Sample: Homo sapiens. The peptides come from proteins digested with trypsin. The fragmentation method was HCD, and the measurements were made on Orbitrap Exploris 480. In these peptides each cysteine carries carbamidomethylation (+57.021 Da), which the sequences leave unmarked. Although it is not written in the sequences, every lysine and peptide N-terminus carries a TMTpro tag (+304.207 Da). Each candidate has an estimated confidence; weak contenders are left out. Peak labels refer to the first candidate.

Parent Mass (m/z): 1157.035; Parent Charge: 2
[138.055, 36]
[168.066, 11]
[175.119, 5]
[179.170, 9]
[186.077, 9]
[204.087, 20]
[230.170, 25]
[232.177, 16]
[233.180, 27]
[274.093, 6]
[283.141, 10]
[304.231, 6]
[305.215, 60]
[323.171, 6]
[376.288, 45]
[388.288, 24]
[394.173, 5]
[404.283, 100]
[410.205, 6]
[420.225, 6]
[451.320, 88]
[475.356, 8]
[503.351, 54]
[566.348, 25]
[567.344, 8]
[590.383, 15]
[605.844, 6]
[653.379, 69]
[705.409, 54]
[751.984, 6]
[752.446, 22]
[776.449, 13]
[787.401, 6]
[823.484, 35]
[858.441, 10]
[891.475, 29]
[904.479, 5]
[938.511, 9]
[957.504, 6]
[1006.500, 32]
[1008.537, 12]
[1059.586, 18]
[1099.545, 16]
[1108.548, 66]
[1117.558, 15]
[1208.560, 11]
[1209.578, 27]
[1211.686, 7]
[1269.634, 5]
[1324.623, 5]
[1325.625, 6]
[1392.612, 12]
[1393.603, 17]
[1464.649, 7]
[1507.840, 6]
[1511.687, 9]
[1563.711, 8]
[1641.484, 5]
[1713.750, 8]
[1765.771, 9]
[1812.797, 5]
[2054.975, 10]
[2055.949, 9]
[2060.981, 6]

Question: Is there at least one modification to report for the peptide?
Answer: Yes, report phosphorylation on S10.

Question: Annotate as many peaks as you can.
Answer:
ion	m/z
tag ion	305.215
a1	376.288
b1	404.283
y1	451.320
a2	475.356
b2	503.351
y2	566.348
b3	590.383
y3	653.379
b4	705.409
y4	752.446
b5	776.449
y5	823.484
b6	891.475
y6	938.511
b7	1006.500
b9	1208.560
y10-H3PO4	1324.623
y10-H3PO4 isotope	1325.625
b11-H3PO4	1392.612

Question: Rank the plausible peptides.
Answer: VVSDADDSDS(ph)DAVSDK (fairly high)